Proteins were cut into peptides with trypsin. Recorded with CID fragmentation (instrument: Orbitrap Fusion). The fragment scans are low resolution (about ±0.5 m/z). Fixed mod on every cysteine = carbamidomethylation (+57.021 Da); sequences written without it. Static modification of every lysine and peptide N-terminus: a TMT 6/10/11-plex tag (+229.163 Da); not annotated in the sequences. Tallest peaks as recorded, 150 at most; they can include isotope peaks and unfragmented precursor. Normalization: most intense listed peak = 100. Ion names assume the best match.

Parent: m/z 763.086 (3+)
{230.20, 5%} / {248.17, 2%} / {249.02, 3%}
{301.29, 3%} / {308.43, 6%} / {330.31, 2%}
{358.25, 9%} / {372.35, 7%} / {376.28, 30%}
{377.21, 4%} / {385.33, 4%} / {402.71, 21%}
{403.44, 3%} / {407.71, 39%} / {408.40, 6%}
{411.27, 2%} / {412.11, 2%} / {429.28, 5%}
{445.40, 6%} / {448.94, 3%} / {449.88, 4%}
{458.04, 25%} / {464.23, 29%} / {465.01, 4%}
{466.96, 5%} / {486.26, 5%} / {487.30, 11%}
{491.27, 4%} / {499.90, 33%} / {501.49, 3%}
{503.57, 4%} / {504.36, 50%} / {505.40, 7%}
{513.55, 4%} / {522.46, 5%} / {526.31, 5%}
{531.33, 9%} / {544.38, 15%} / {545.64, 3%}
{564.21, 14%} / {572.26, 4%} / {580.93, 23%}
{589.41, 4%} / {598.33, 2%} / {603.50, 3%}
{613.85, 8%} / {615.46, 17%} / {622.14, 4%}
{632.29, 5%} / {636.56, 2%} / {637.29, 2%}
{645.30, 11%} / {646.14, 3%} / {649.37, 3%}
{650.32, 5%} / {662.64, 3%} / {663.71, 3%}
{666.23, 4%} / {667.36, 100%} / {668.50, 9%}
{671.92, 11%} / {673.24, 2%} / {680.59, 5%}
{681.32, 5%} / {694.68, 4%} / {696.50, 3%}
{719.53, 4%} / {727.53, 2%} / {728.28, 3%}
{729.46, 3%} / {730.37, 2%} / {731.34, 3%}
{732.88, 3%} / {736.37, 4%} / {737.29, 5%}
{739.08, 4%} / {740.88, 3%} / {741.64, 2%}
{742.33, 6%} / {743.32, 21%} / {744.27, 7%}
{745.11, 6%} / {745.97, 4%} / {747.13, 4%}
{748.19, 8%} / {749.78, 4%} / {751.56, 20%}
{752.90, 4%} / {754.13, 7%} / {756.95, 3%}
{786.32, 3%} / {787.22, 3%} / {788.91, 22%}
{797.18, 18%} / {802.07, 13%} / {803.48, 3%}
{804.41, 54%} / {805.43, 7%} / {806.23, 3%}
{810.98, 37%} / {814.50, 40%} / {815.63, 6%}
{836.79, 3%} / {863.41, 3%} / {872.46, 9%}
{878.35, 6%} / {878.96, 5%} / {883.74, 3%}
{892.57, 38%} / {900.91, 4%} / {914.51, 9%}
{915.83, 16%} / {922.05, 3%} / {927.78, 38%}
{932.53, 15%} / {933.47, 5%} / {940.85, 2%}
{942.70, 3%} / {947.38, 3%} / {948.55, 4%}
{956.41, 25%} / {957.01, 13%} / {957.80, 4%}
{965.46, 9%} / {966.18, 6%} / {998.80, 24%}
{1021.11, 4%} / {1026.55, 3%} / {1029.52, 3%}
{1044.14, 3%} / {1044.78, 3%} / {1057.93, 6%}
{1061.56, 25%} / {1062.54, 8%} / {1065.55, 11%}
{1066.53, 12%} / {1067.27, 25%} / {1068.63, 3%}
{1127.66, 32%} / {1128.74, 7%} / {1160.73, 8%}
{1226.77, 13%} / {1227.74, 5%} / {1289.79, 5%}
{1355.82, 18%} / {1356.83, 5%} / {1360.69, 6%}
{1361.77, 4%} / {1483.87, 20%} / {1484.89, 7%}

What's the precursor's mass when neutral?
2286.236 Da; that is (m/z − 1.00728) times 3.

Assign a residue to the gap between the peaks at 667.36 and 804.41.
The observed gap, 137.05, agrees with the residue mass of histidine (H), 137.06.

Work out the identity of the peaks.
358.25,b1
376.28,y1
377.21,y1 iso1
402.71,y4++
407.71,b6++
445.40,b2
487.30,y2-NH3
499.90,b8++
504.36,y2
505.40,y2 iso1
531.33,y6++
544.38,b3
564.21,b9++
580.93,y7++
615.46,b4
645.30,y8++
667.36,y3
668.50,y3 iso1
671.92,y9-H2O++
743.32,b5
744.27,b5 iso1
802.07,b13-H2O++
804.41,y4
805.43,y4 iso1
810.98,b13++
814.50,b6
815.63,b6 iso1
872.46,y13++
892.57,b14++
914.51,y5-H2O
927.78,b7
932.53,y5
933.47,y5 iso1
956.41,b15++ or y15-H2O++
965.46,y15++
998.80,b8
1061.56,y6
1062.54,y6 iso1
1127.66,b9
1128.74,b9 iso1
1160.73,y7
1226.77,b10
1227.74,b10 iso1
1289.79,y8
1355.82,b11
1356.83,b11 iso1
1360.69,y9
1361.77,y9 iso1
1483.87,b12
1484.89,b12 iso1

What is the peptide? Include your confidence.
QSVAQALAEVEQHYQK (99%)